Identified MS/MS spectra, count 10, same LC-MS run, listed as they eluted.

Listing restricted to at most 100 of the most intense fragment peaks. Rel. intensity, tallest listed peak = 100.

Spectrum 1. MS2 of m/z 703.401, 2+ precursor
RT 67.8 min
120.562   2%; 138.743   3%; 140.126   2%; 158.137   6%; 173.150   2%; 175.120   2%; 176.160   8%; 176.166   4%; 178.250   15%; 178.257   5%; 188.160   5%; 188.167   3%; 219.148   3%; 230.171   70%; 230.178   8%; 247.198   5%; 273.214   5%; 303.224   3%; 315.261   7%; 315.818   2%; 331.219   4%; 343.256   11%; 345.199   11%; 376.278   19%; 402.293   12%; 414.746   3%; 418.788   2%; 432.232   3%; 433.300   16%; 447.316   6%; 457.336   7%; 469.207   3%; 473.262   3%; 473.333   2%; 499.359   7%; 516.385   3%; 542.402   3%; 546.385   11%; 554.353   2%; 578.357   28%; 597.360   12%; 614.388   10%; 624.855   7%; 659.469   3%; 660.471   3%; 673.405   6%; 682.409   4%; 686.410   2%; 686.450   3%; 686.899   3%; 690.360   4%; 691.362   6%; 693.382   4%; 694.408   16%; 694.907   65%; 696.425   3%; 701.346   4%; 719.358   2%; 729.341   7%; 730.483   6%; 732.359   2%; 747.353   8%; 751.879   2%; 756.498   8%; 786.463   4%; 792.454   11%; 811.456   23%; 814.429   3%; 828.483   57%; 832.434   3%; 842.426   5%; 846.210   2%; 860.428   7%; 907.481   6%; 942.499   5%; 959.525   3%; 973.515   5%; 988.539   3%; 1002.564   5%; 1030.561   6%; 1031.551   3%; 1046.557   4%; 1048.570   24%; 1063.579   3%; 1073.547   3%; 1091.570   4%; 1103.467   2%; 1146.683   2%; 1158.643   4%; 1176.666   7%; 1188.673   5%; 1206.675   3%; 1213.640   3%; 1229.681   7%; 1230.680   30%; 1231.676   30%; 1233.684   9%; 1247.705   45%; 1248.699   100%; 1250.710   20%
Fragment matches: intact tag at 230.171; b1 at 345.199; y1 at 376.278; y2 at 433.300; b2 at 473.262; y3 at 546.385; b4 at 732.359
Best match: (tmt)-DQMQQLGK(tmt) (highly likely)
Matched intensity: 14%
Measured neutral mass: 1404.787 Da
Order not fixed by the main ion series: M3-Q4

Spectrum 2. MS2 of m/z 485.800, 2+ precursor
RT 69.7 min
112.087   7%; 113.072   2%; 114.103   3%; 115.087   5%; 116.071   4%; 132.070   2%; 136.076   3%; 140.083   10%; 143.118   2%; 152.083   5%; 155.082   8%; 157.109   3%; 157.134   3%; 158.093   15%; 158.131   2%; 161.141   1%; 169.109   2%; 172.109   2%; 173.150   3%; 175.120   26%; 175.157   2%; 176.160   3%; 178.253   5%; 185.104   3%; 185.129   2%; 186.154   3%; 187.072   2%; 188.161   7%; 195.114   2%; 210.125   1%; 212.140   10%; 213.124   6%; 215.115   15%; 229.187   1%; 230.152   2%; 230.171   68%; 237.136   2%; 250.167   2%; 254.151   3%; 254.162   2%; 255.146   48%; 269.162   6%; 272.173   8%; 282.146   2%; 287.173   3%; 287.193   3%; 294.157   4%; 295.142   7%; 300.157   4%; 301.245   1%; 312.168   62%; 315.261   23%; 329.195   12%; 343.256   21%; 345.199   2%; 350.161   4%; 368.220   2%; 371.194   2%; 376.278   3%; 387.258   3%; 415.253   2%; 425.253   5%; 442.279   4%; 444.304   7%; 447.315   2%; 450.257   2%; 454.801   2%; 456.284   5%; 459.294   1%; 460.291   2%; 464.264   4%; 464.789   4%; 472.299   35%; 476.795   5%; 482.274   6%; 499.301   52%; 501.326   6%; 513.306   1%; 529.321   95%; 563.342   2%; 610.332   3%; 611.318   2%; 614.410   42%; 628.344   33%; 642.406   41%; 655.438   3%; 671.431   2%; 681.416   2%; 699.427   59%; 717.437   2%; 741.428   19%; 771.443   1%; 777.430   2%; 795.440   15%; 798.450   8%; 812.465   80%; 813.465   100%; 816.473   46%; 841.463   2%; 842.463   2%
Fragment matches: imm. R-NH3 at 112.087; int(GP) at 155.082; y1-H2O at 157.109; y1-NH3 at 158.093; y1 at 175.120; int(EG) at 187.072; intact tag at 230.171; y2-H2O at 254.162; y2-NH3 at 255.146; y2 at 272.173; int(EGI-H2O) at 282.146; int(EGI) at 300.157; y3-NH3 at 312.168; a1 at 315.261; y3 at 329.195; b1 at 343.256; y4-NH3 at 425.253; y4 at 442.279; a2 at 444.304; b2 at 472.299; p-H2O++ at 476.795; y5-NH3 at 482.274; y5 at 499.301; a3 at 501.326; b3 at 529.321; y6-H2O at 610.332; y6-NH3 at 611.318; a4 at 614.410; y6 at 628.344; b4 at 642.406; a5 at 671.431; b5-H2O at 681.416; b5 at 699.427
Best match: (tmt)-IEGIGPR (almost certain)
Matched intensity: 60%
Measured neutral mass: 969.585 Da
Order not fixed by the main ion series: none

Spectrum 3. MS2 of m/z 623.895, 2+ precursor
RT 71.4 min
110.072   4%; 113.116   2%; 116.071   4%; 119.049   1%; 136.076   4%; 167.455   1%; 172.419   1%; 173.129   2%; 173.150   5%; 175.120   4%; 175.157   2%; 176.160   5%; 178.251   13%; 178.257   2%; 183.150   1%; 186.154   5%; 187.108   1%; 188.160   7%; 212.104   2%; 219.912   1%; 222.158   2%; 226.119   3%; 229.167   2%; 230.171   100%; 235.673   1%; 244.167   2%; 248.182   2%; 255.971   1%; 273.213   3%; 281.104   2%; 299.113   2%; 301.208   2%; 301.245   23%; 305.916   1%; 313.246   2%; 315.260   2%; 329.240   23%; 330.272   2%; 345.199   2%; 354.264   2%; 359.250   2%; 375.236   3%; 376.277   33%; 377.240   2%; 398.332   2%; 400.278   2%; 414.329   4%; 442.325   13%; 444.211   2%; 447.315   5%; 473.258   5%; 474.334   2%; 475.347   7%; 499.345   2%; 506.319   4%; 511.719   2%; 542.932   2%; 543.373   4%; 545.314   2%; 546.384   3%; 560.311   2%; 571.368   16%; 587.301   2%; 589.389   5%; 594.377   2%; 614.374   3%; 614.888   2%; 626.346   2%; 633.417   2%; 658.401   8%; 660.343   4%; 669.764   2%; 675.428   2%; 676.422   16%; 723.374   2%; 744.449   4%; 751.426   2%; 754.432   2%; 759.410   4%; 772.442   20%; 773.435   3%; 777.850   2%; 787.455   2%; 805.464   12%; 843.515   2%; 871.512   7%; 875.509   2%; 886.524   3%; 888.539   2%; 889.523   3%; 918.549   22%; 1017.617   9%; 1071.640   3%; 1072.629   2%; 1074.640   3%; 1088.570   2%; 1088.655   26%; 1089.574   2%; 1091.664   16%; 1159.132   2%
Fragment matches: intact tag at 230.171; a1 at 301.245; b1 at 329.240; y1-NH3 at 359.250; y1 at 376.277; a2 at 414.329; b2 at 442.325; int(LESN) at 444.211; y2 at 475.347; a3 at 543.373; b3 at 571.368; y3 at 589.389; p-H2O++ at 614.888; b4 at 658.401; y4 at 676.422; a5 at 744.449; b5-H2O at 754.432; b5 at 772.442; y5-H2O at 787.455; y5 at 805.464; a6 at 843.515; b6 at 871.512; y6 at 918.549
Best match: (tmt)-VLESNVK(tmt) (almost certain)
Matched intensity: 58%
Measured neutral mass: 1245.775 Da
Order not fixed by the main ion series: none

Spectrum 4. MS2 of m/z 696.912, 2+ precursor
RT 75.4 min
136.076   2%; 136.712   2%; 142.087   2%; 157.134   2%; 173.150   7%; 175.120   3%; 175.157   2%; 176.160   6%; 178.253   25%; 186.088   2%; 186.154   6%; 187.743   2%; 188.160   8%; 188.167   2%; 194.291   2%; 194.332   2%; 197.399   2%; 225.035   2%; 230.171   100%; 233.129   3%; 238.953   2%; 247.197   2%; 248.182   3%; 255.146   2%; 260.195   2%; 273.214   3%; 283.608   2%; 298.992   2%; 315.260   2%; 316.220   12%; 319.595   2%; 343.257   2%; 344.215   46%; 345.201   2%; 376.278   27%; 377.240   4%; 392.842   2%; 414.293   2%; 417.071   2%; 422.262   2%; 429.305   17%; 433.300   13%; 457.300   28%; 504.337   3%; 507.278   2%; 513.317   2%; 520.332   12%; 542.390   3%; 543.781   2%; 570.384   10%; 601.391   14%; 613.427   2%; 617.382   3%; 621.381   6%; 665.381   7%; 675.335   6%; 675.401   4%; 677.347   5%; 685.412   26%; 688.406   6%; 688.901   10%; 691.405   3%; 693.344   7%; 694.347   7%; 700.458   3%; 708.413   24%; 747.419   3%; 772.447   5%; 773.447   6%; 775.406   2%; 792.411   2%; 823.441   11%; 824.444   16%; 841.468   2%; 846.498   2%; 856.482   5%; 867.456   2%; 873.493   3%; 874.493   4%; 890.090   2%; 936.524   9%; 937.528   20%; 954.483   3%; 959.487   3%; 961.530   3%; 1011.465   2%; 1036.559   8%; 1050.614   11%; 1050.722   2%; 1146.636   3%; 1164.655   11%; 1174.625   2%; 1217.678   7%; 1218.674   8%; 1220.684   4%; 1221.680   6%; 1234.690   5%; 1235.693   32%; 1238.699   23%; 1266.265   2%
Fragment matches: intact tag at 230.171; a1 at 316.220; b1 at 344.215; y1 at 376.278; a2 at 429.305; y2 at 433.300; b2 at 457.300; y3 at 520.332; a3 at 542.390; b3 at 570.384; y4 at 621.381; b4 at 685.412; p-NH3++ at 688.406; y5 at 708.413; b5 at 772.447; y6 at 823.441; b6 at 873.493; y7 at 936.524
Best match: (tmt)-NLLDSTSGK(tmt) (almost certain)
Matched intensity: 47%
Measured neutral mass: 1391.809 Da
Order not fixed by the main ion series: none

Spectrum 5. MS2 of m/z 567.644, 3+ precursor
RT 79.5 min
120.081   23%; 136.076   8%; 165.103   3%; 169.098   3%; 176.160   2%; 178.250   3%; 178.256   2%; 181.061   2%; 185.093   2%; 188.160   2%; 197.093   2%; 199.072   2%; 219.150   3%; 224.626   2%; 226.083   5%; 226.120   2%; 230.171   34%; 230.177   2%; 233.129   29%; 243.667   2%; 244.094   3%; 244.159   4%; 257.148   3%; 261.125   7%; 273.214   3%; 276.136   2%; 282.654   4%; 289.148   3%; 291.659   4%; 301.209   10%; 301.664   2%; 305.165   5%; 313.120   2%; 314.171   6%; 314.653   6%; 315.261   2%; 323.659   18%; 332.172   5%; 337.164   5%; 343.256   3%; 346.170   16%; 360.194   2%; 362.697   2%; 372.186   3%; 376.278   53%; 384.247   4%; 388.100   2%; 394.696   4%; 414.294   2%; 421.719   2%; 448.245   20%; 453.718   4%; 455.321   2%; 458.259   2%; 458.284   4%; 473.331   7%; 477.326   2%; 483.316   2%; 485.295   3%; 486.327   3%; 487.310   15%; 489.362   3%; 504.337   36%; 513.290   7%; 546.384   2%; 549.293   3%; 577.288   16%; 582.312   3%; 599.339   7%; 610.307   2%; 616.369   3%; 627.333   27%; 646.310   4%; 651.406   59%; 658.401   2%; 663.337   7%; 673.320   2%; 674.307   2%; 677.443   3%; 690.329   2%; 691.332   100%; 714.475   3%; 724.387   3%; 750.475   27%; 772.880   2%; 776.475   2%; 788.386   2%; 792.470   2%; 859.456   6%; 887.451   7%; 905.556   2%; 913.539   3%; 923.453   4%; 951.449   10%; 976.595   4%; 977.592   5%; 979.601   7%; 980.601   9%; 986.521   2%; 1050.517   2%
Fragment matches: imm. F at 120.081; imm. Y at 136.076; int(EN-H2O) at 226.083; intact tag at 230.171; int(PY-CO) at 233.129; int(EN) at 244.094; y2-NH3++ at 244.159; int(PY) at 261.125; a1 at 273.214; int(FQ) at 276.136; b1 at 301.209; int(PYV) at 360.194; y1 at 376.278; b2-CH4SO at 384.247; b2 at 448.245; y2-H2O at 486.327; y2-NH3 at 487.310; y2 at 504.337; b3-CH4SO at 513.290; a3 at 549.293; b3 at 577.288; b4-CH4SO at 627.333; y3 at 651.406; a4 at 663.337; b4-H2O at 673.320; b4-NH3 at 674.307; b4 at 691.332; b5-CH4SO at 724.387; y4 at 750.475; b5 at 788.386; b6-CH4SO at 887.451; y5 at 913.539; a6 at 923.453; b6 at 951.449; b7-CH4SO at 986.521; b7 at 1050.517
Best match: (tmt)-AM(ox)ENPYVFQK(tmt) (almost certain)
Matched intensity: 70%
Measured neutral mass: 1699.910 Da
Order not fixed by the main ion series: none

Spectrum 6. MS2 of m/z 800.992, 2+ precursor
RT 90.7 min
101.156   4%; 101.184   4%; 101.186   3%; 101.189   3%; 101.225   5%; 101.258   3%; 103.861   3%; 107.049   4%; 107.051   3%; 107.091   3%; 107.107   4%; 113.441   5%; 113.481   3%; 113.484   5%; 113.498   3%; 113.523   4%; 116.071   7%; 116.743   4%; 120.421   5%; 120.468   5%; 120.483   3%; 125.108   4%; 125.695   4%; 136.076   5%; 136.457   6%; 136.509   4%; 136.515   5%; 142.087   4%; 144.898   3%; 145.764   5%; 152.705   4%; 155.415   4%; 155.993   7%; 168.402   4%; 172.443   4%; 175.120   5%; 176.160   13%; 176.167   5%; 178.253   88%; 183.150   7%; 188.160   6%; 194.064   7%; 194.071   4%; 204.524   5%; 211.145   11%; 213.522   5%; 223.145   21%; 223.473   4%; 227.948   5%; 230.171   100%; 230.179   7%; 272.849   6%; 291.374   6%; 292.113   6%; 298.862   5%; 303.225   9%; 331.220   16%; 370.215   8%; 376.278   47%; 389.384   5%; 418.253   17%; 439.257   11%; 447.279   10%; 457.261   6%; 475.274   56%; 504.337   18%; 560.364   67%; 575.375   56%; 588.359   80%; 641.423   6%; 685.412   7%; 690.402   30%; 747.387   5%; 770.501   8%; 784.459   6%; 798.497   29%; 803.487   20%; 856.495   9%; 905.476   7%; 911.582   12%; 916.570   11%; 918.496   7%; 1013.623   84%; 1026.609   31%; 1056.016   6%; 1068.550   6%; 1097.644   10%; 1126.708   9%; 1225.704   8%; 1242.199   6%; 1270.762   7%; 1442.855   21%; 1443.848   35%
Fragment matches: int(LP-CO) at 183.150; int(LP) at 211.145; intact tag at 230.171; a1 at 303.225; b1 at 331.220; y1 at 376.278; b2 at 418.253; int(PIID) at 439.257; a3 at 447.279; b3-H2O at 457.261; b3 at 475.274; y2 at 504.337; a4 at 560.364; y3 at 575.375; b4 at 588.359; b5 at 685.412; y4 at 690.402; a6 at 770.501; b6 at 798.497; y5 at 803.487; b7 at 911.582; y6 at 916.570; y7 at 1013.623; b8 at 1026.609; b9 at 1097.644; y8 at 1126.708; b10 at 1225.704; y10 at 1270.762
Best match: (tmt)-TSGLPIIDAQK(tmt) (almost certain)
Matched intensity: 62%
Measured neutral mass: 1599.969 Da
Order not fixed by the main ion series: none

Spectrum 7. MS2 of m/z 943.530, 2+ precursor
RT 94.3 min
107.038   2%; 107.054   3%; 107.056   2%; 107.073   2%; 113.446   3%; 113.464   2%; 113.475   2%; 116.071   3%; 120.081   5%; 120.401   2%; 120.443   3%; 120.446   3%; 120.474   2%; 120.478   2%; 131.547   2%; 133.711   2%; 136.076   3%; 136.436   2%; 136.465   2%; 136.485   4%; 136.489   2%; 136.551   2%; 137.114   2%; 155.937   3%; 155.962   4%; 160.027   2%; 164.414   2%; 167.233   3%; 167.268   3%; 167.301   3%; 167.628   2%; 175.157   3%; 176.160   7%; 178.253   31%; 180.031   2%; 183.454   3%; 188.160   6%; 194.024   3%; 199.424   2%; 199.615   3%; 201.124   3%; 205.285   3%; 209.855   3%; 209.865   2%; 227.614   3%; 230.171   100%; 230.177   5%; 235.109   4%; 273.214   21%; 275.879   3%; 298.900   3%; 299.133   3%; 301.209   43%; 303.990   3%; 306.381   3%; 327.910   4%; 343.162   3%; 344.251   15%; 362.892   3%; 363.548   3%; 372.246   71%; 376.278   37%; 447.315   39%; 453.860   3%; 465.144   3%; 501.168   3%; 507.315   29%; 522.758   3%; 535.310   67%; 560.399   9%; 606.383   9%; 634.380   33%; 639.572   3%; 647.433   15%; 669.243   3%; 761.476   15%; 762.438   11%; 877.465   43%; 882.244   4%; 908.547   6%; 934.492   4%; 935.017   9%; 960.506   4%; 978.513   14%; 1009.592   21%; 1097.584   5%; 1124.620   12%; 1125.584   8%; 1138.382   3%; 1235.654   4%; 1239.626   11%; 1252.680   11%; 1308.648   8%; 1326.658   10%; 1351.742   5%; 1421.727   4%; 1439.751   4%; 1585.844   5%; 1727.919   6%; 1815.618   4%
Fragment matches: imm. F at 120.081; imm. Y at 136.076; int(SI) at 201.124; intact tag at 230.171; int(AY) at 235.109; a1 at 273.214; b1 at 301.209; int(VQD) at 343.162; a2 at 344.251; b2 at 372.246; y1 at 376.278; y2 at 447.315; a3 at 507.315; b3 at 535.310; y3 at 560.399; a4 at 606.383; b4 at 634.380; y4 at 647.433; y5 at 761.476; b5 at 762.438; b6 at 877.465; y6 at 908.547; p-NH3++ at 935.017; b7-H2O at 960.506; b7 at 978.513; y7 at 1009.592; a8 at 1097.584; y8 at 1124.620; b8 at 1125.584; y9-NH3 at 1235.654; b9 at 1239.626; y9 at 1252.680; b10-H2O at 1308.648; b10 at 1326.658; y10 at 1351.742; b11-H2O at 1421.727; b11 at 1439.751; y12 at 1585.844
Best match: (tmt)-AAYVQDTFNSIAK(tmt) (almost certain)
Matched intensity: 77%
Measured neutral mass: 1885.045 Da
Order not fixed by the main ion series: none

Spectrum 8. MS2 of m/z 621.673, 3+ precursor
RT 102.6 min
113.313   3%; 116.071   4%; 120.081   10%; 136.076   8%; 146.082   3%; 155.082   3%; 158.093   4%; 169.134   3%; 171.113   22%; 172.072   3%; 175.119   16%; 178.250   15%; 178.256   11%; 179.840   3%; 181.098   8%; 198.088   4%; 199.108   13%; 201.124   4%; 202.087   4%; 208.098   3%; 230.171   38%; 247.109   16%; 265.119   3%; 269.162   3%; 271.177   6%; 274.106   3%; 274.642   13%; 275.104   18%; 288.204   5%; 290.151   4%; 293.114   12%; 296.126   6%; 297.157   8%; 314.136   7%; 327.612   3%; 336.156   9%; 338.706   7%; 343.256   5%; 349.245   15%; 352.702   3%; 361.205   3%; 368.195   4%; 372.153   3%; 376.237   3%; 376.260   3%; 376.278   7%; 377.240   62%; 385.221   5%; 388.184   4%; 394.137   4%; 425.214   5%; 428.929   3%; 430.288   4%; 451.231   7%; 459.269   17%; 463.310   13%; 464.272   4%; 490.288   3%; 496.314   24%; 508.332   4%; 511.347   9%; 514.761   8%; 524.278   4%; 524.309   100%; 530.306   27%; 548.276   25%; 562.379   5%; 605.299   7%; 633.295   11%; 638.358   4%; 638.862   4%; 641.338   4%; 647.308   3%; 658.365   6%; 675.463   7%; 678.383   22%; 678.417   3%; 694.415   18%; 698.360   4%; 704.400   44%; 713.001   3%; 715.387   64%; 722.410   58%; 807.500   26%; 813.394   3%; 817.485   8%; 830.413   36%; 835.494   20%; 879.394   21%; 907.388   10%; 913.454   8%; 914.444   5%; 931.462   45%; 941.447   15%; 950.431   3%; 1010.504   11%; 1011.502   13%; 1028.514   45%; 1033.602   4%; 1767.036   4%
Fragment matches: imm. F at 120.081; y1-NH3 at 158.093; int(PT-CO) at 171.113; int(GN) at 172.072; y1 at 175.119; int(PT-H2O) at 181.098; int(PT) at 199.108; intact tag at 230.171; y2-NH3 at 271.177; int(TDG) at 274.106; y2 at 288.204; int(PTD-H2O) at 296.126; int(PTD) at 314.136; a1 at 349.245; int(DGQA) at 372.153; b1 at 377.240; y3-NH3 at 385.221; y4 at 459.269; a2 at 496.314; y10++ at 514.761; b2 at 524.309; y5 at 530.306; y6-NH3 at 641.338; y6 at 658.365; a4 at 694.415; y7-NH3 at 698.360; b4-H2O at 704.400; y7 at 715.387; b4 at 722.410; a5 at 807.500; y8-NH3 at 813.394; b5-H2O at 817.485; y8 at 830.413; b5 at 835.494; y9-H2O at 913.454; y9 at 931.462; y10-H2O at 1010.504; y10-H2O 13C at 1011.502; y10 at 1028.514; b7 at 1033.602
Best match: (tmt)-FFPTLPTDGQAGNIR (almost certain)
Matched intensity: 67%
Measured neutral mass: 1861.997 Da
Order not fixed by the main ion series: P3-T4, G12-N13

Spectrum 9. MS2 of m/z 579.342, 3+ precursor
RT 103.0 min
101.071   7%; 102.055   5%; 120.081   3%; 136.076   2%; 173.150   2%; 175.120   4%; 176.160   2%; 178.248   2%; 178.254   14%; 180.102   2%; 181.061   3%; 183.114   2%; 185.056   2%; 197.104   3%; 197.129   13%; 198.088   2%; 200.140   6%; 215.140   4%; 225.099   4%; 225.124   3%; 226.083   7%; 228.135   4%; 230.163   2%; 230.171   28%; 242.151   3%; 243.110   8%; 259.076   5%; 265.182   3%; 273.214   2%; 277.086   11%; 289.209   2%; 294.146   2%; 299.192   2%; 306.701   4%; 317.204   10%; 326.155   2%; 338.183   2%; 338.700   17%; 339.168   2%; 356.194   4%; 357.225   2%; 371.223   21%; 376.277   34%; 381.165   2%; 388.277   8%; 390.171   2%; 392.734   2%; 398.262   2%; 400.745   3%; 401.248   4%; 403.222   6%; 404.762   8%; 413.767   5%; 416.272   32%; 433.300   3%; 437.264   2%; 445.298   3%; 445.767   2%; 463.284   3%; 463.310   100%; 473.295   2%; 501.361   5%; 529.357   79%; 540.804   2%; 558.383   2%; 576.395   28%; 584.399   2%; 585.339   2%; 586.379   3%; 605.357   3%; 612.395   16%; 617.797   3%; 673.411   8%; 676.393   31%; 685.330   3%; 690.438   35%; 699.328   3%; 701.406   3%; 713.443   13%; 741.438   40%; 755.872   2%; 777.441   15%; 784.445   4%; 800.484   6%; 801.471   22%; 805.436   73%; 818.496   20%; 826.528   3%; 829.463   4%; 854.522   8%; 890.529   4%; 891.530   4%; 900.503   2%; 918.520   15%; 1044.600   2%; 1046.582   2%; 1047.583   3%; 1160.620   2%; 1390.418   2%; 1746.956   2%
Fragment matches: imm. Q at 101.071; imm. E at 102.055; int(NL-CO) at 200.140; int(NL) at 228.135; intact tag at 230.171; int(IQ) at 242.151; int(QN) at 243.110; int(M(ox)E-H2O) at 259.076; int(M(ox)E) at 277.086; a1 at 289.209; b1 at 317.204; int(IQN) at 356.194; y1 at 376.277; a2 at 388.277; int(LM(ox)E) at 390.171; b2-H2O at 398.262; y5-H2O++ at 400.745; y8+++ at 403.222; b2 at 416.272; y2-H2O at 445.298; y2 at 463.310; a3 at 501.361; b3 at 529.357; y3-H2O at 558.383; y3 at 576.395; b4-CH4SO at 612.395; y4-NH3 at 673.411; b4 at 676.393; y4 at 690.438; y10-H2O++ at 701.406; b5-CH4SO at 741.438; a5 at 777.441; y5-H2O at 800.484; y5-NH3 at 801.471; b5 at 805.436; y5 at 818.496; b6-CH4SO at 854.522; a6 at 890.529; a6 13C at 891.530; b6-H2O at 900.503; b6 at 918.520; b7 at 1046.582; b7 13C at 1047.583; b8 at 1160.620
Best match: (tmt)-SVLM(ox)EIQNLSK(tmt) (almost certain)
Matched intensity: 76%
Measured neutral mass: 1735.004 Da
Order not fixed by the main ion series: none

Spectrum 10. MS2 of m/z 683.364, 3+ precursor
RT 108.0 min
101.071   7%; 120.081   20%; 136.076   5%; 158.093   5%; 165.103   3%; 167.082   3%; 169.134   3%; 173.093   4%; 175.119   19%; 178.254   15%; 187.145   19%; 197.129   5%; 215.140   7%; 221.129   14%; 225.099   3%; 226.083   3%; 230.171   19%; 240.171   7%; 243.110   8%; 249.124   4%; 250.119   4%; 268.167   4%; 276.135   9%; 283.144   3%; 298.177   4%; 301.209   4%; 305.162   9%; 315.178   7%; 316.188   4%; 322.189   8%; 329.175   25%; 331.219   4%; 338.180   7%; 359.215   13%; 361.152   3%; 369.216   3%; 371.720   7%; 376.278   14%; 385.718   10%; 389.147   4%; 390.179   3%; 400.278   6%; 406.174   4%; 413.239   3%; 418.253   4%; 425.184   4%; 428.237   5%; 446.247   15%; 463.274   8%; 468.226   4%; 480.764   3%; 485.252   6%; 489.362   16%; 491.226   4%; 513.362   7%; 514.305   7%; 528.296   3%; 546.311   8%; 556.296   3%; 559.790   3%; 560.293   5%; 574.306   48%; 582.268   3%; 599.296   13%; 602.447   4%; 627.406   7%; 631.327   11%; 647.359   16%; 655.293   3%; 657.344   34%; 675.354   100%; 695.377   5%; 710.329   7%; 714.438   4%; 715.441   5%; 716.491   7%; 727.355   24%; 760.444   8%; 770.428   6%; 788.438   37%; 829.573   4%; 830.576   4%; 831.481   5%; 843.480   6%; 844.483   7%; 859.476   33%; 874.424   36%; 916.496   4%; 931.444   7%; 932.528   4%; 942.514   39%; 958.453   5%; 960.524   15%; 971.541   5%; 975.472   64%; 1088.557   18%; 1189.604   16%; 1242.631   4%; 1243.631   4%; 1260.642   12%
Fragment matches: imm. Q at 101.071; imm. F at 120.081; imm. Y at 136.076; y1-NH3 at 158.093; int(AT) at 173.093; y1 at 175.119; int(TL-CO) at 187.145; int(TL-H2O) at 197.129; int(TL) at 215.140; int(TF-CO) at 221.129; intact tag at 230.171; int(QN) at 243.110; int(TF) at 249.124; int(FQ) at 276.135; int(TIT-H2O) at 298.177; y2-NH3 at 305.162; int(TIT) at 316.188; y2 at 322.189; a1 at 331.219; b1 at 359.215; int(FQN) at 390.179; int(QNY) at 406.174; a2 at 418.253; int(NYF) at 425.184; b2-H2O at 428.237; b2 at 446.247; y3-NH3 at 468.226; y3 at 485.252; int(TFQN) at 491.226; a3 at 546.311; b3-H2O at 556.296; b3 at 574.306; y4-NH3 at 582.268; y4 at 599.296; a4 at 647.359; b4-H2O at 657.344; b4 at 675.354; y5-NH3 at 710.329; y5 at 727.355; a5 at 760.444; b5-H2O at 770.428; b5 at 788.438; a6 at 831.481; b6 at 859.476; y6 at 874.424; a7 at 932.528; b7-H2O at 942.514; y7-NH3 at 958.453; b7 at 960.524; y7 at 975.472; y8 at 1088.557; y9 at 1189.604; y10-H2O at 1242.631; y10-H2O 13C at 1243.631; y10 at 1260.642
Best match: (tmt)-ESQTLATITFQNYFR (almost certain)
Matched intensity: 74%
Measured neutral mass: 2047.070 Da
Order not fixed by the main ion series: none
Looks chimeric with: (tmt)-AVLNSEQM(ox)VLNIIK(tmt) (3+, m/z 682.74): y1 at 376.278; b2 at 400.278; y2 at 489.362; b3 at 513.362; y3 at 602.447; b4 at 627.406; b5 at 714.438; y4 at 716.491; y5 at 829.573; b6 at 843.480; b7 at 971.541

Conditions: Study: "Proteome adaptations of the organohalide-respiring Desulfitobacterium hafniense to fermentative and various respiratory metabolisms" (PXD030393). The sample comes from Desulfitobacterium hafniense DCB-2. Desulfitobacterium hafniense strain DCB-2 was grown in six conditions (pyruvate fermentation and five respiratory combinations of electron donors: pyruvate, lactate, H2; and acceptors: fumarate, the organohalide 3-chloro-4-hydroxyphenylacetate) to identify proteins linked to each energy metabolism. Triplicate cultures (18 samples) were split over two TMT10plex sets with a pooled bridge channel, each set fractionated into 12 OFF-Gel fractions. Experimental condition: strain: DCB-2; material: cells; extract: OFF-Gel peptide fraction; fraction: 06. Digestion protease: trypsin. Fragmentation: HCD; instrument: Orbitrap Fusion Lumos.